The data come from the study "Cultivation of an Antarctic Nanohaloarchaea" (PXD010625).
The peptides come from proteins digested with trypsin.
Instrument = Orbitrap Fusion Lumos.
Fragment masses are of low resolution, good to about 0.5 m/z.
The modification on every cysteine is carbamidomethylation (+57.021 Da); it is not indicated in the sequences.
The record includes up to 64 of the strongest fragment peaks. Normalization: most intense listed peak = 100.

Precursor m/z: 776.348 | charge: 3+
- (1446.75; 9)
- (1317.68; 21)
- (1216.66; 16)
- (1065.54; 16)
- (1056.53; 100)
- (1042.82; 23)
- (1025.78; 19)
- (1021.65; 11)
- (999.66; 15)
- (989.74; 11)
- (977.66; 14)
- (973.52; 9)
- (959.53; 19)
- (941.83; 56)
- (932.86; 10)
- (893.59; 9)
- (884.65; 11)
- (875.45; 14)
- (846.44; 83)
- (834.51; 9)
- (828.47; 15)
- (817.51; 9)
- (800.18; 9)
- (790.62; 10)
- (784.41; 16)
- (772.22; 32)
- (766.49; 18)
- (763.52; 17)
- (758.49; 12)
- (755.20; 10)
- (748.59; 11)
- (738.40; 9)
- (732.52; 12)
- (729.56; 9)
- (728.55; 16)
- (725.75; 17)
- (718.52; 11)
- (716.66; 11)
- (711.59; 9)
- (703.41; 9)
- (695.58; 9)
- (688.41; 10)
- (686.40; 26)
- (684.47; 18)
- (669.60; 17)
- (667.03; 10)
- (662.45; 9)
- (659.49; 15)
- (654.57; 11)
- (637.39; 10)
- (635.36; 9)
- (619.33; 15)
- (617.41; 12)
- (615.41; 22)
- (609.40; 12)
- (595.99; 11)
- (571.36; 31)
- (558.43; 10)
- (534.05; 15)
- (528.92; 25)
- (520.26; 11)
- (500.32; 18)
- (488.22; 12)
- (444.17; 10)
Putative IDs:
* SEGTYVFPETCPICDAPVER 99%
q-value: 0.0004
Precursor neutral mass: 2326.022 Da
Stretches of unproven order: S1-V6, P17-R20
Fragment assignments:
ion	m/z
y4	500.32
b5-H2O	520.26
y9^2	528.92
y5	571.36
b6-H2O	619.33
b6	637.39
y11^2	659.49
y6	686.40
b13-H2O^2	732.52
y13^2	772.22
b7	784.41
y7-H2O	828.47
y7	846.44
y8	959.53
y9	1056.53
y10	1216.66
y11	1317.68
y12	1446.75